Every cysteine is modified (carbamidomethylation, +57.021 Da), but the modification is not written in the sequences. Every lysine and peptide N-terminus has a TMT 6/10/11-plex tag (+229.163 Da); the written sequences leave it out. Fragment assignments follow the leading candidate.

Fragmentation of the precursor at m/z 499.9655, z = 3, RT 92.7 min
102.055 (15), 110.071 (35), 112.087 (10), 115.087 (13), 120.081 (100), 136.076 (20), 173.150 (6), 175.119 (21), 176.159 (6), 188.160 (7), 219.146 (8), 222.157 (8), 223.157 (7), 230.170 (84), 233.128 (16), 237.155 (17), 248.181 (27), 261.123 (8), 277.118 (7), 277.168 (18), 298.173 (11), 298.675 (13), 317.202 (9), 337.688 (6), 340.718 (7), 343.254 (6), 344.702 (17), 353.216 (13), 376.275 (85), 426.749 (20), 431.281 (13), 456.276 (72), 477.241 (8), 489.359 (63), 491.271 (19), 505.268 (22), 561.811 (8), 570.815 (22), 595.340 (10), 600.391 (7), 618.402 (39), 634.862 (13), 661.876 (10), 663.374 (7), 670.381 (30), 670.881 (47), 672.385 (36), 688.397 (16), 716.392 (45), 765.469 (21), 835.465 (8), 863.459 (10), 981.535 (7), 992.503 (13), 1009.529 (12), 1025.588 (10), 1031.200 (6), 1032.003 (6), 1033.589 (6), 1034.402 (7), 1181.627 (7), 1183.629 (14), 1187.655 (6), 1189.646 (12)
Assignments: {"y(1) +K": 376.28, "y(2) +L": 489.36, "y(3) +E": 618.40, "y(4) +F": 765.47, "y(6) +PY": 1025.59, "b(1) +S": 317.20, "b(2)^2+ +R": 237.16, "b(6)": 1009.53, "b(6)^2+": 505.27, "b(7)^2+ +L": 561.81, "y(3)-H2O": 600.39, "b(2)-NH3": 456.28, "b(3)-NH3^2+": 277.17, "b(4)-NH3": 716.39, "b(5)-NH3": 863.46, "b(6)-NH3": 992.50, "a(6)": 981.54, "internal-PY-CO": 233.13, "internal-PY": 261.12, "internal-FE": 277.12, "immonium E": 102.06, "immonium R-NH3": 112.09, "immonium F": 120.08, "immonium Y": 136.08, "tag ion": 230.17}
Likeliest peptide: SRPYFELK (near certain, 99%)
Modified residues: only the fixed ones; Formula: C65[13C]8H114N14[15N]2O17; Mass error: -0.7 ppm; Explained intensity: 57%; Bonds covered: 6 of 7; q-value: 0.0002; Measured neutral mass: 1496.875 Da

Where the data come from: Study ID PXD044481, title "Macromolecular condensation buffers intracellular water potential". Sample source (organism): Mus musculus. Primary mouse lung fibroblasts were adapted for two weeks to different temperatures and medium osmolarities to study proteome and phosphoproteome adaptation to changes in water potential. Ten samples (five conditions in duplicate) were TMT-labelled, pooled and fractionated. Sample conditions: material: primary lung fibroblasts; tmt channels: control, hypoosmotic, hyperosmotic, low temperature, high temperature (duplicates) mixed in one run. The protease used was trypsin. Instrument: Q Exactive; fragmentation: HCD.